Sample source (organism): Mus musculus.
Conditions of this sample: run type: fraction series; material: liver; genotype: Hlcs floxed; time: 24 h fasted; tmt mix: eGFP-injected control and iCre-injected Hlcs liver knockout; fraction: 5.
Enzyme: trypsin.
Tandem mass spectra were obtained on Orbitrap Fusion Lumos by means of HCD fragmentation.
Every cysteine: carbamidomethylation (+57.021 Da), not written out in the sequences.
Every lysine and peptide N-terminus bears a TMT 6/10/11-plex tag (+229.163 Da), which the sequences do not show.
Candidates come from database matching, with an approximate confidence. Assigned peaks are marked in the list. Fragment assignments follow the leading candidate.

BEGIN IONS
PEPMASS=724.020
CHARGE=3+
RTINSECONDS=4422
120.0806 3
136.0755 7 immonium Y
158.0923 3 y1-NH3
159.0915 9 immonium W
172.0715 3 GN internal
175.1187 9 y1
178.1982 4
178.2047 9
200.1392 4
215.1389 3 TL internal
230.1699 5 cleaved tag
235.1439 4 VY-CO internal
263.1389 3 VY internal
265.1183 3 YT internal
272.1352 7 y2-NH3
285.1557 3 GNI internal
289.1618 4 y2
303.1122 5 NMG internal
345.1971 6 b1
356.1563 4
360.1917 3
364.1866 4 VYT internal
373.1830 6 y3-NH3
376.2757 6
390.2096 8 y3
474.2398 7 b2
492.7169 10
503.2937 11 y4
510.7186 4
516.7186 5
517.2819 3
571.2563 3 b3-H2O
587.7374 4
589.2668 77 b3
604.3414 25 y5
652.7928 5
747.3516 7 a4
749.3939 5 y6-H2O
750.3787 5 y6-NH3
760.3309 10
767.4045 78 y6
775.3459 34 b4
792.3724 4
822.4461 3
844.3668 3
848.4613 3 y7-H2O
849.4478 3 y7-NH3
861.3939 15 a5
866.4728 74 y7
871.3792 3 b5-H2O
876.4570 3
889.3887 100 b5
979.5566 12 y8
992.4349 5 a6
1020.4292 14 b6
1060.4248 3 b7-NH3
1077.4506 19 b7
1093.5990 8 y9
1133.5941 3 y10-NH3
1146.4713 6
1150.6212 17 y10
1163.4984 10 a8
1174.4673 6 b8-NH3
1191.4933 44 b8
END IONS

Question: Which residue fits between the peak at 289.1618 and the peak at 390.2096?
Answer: Difference 101.0478, in line with threonine (T) (residue mass 101.0477).

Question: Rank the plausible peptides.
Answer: DEDWNMGNIVYTLTNR
Confidence: almost certain
Other possibilities: n/a